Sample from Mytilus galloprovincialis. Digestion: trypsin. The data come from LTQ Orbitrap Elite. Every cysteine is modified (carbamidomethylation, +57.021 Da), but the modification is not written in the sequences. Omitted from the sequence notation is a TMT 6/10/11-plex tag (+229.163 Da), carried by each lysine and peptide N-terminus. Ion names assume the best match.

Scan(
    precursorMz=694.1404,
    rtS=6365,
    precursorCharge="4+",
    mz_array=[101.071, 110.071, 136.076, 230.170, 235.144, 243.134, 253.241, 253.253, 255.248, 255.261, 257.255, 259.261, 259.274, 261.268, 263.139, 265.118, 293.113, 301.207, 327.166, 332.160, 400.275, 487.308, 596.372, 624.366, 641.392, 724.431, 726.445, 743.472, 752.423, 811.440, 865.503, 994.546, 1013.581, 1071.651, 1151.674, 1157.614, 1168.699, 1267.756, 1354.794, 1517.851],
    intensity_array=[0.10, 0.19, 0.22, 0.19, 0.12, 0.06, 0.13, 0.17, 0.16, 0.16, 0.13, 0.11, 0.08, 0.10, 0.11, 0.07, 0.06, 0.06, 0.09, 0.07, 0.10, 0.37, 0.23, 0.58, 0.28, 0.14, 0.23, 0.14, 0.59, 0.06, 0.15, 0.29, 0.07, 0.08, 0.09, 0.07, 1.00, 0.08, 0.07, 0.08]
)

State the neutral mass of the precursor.
(m/z − 1.00728) × 4 = 2772.532 Da.

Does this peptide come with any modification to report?
No, there is none to report.

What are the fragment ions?
y_4: 743.472
y_8: 1071.651
y_9: 1168.699
y_10: 1267.756
y_11: 1354.794
y_12: 1517.851
b_1: 301.207
b_2: 400.275
b_3: 487.308
b_4: 624.366
b_5: 752.423
b_6: 865.503
b_7: 994.546
b_8: 1157.614
y_4-NH3: 726.445
y_9-NH3: 1151.674
a_4: 596.372
a_5: 724.431
YV-CO internal: 235.144
LE internal: 243.134
YV internal: 263.139
EY-CO internal: 265.118
EY internal: 293.113
PSAA internal: 327.166
imm(Q): 101.071
imm(H): 110.071
imm(Y): 136.076
tag ion: 230.170

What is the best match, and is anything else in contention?
AVSHQLEYVYSVPSAAVPNRK (0.99)

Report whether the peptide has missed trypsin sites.
Yes: after R20 (1 in all).

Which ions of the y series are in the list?
y4, y8, y9, y10, y11 and y12.

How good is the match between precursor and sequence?
The m/z should be 694.1405 in theory, so the error is -0.1 ppm.